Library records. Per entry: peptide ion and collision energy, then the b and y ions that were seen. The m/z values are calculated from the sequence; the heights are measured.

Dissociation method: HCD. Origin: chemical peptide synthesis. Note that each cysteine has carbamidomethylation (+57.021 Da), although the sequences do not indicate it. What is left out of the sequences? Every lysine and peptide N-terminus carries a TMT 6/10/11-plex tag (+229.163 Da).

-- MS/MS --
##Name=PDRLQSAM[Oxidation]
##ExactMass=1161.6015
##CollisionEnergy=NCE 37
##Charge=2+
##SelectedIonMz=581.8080
166.053[100] <y1>
237.090[27] <y2>
324.122[7] <y3>
356.221[6] <b4 2+>
420.250[25] <b5 2+>
442.250[15] <b2>
463.766[38] <b6 2+>
499.285[38] <b7 2+>
598.351[29] <b3>
711.435[11] <b4>
721.366[6] <y6>
839.494[16] <b5>
926.526[24] <b6>
997.563[11] <b7>

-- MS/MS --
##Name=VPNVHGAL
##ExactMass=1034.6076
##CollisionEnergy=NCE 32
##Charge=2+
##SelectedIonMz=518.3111
132.102[3] <y1>
260.160[1] <y3>
329.239[19] <b1>
388.734[56] <b5 2+>
397.219[20] <y4>
417.245[100] <b6 2+>
452.764[56] <b7 2+>
496.288[1] <y5>
540.334[23] <b3>
639.403[76] <b4>
707.383[5] <y7>
776.462[4] <b5>

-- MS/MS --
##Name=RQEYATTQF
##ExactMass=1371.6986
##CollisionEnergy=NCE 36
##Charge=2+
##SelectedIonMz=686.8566
166.086[44] <y1>
294.145[27] <y2>
386.271[24] <b1>
395.193[16] <y3>
403.722[42] <b4 2+>
439.240[41] <b5 2+>
489.764[77] <b6 2+>
540.288[78] <b7 2+>
604.317[100] <b8 2+>
643.372[43] <b3>
806.436[21] <b4>
877.473[34] <b5>
978.521[37] <b6>
1079.568[25] <b7>

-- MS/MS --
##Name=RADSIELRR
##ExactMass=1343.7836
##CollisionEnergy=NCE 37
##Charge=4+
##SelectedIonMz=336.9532
166.114[2] <y2 2+>
175.119[55] <y1>
193.639[10] <b1 2+>
222.656[40] <y3 2+>
229.158[2] <b2 2+>
286.671[100] <b3 2+>
287.177[28] <y4 2+>
330.187[21] <b4 2+>
331.220[1] <y2>
343.719[5] <y5 2+>
386.729[5] <b5 2+>
387.235[21] <y6 2+>
390.898[1] <b8 3+>
444.304[2] <y3>
444.749[5] <y7 2+>
451.251[7] <b6 2+>
457.308[2] <b2>
480.267[6] <y8 2+>
572.335[6] <b3>
573.347[4] <y4>
659.367[5] <b4>
772.451[2] <b5>
901.494[1] <b6>

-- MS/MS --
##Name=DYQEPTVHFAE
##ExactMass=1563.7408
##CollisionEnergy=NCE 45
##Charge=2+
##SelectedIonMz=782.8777
148.060[8] <y1>
219.098[6] <y2>
345.197[100] <b1>
366.166[1] <y3>
503.225[3] <y4>
508.260[61] <b2>
636.319[82] <b3>
765.362[86] <b4>
862.414[15] <b5>
963.462[16] <b6>
1062.531[3] <b7>

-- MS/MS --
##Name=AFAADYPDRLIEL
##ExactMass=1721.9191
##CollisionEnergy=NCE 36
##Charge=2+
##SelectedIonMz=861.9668
132.102[2] <y1>
261.145[2] <y2>
301.207[65] <b1>
448.276[35] <b2>
519.313[28] <b3>
590.350[14] <b4>
618.814[16] <b9 2+>
643.414[38] <y5>
675.356[5] <b10 2+>
705.377[100] <b5>
731.898[5] <b11 2+>
758.441[4] <y6>
796.420[8] <b12 2+>
855.493[10] <y7>
868.440[31] <b6>
1018.557[57] <y8>
1080.520[7] <b8>
1133.584[4] <y9>
1204.621[4] <y10>
1275.658[5] <y11>
1422.726[6] <y12>

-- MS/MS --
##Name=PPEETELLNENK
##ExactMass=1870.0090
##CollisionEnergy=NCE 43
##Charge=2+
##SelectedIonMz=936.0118
327.223[29] <b1>
376.276[100] <y1>
424.276[2] <b2>
490.319[82] <y2>
553.318[55] <b3>
619.361[33] <y3>
682.361[56] <b4>
733.404[49] <y4>
783.409[30] <b5>
846.488[26] <y5>
912.451[86] <b6>
959.572[13] <y6>
1025.535[34] <b7>
1088.615[6] <y7>
1138.619[13] <b8>
1189.663[5] <y8>
1252.662[6] <b9>
1381.705[3] <b10>
1544.801[4] <y11>

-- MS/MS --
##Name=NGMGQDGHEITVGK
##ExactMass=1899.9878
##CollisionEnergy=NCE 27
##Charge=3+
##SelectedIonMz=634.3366
376.276[5] <y1>
433.297[37] <y2>
506.803[4] <y7 2+>
513.735[34] <b8 2+>
532.275[2] <b3>
532.366[22] <y3>
535.314[8] <y8 2+>
578.256[100] <b9 2+>
589.297[2] <b4>
592.827[1] <y9 2+>
633.413[50] <y4>
685.322[14] <b11 2+>
717.355[2] <b5>
734.856[4] <b12 2+>
746.497[22] <y5>
763.367[2] <b13 2+>
832.382[8] <b6>
875.540[10] <y6>
889.404[7] <b7>